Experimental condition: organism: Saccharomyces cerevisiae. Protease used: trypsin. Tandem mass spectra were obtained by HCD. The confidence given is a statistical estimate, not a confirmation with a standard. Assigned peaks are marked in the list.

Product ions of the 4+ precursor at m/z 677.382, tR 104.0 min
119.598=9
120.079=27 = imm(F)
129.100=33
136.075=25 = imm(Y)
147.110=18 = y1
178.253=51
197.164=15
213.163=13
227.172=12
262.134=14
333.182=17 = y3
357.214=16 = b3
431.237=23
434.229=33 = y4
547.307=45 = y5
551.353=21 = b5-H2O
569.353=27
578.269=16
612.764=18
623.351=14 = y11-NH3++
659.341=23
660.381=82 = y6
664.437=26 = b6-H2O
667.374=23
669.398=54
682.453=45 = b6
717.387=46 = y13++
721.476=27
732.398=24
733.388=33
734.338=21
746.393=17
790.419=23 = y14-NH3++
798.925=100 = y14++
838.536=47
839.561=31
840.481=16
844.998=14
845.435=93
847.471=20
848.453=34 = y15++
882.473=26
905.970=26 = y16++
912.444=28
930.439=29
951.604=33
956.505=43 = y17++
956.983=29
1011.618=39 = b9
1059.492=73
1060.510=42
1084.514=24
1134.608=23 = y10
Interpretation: EKVIVILTDVYGNKFNNVLLTADK (0.99)
Formula: C124H204N30O37; Matched intensity: 42%; Bond coverage: 13 of 23; Precursor neutral mass: 2705.499 Da; Residues whose order the peaks leave open: E1-V3, I4-I6, G12-K14, F15-V18, A22-D23